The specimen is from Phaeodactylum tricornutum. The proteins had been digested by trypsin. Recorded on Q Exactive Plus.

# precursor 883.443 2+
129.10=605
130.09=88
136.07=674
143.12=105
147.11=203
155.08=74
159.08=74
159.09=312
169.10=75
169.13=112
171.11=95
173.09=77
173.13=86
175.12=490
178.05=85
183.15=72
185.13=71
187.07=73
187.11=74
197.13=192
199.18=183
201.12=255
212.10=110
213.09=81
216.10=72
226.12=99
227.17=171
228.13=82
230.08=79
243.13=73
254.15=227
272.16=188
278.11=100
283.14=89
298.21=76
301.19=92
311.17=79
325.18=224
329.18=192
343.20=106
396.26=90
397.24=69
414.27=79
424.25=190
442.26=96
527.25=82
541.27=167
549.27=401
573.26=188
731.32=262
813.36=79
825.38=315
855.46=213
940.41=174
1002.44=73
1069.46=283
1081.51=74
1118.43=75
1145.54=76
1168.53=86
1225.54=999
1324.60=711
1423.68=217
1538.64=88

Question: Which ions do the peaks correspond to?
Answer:
mz,ion
175.12,y1 +R
549.27,y5
825.38,y7 +FE
940.41,y8 +D
1069.46,y9 +E
1225.54,y11 +GV
1324.60,y12 +V
1423.68,y13 +V
171.11,b2 +LG
272.16,b3 +T
343.20,b4 +A
442.26,b5 +V
254.15,b3-H2O
325.18,b4-H2O
424.25,b5-H2O
143.12,a2
414.27,a5
155.08,int(GP)
159.08,int(GT)
173.09,int(TA)
187.07,int(EG)
212.10,int(GPG)
329.18,int(GTAV)
136.07,Imm-Y

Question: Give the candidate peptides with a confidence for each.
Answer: LGTAVVGVEDFEGPGYR (confidence 99%)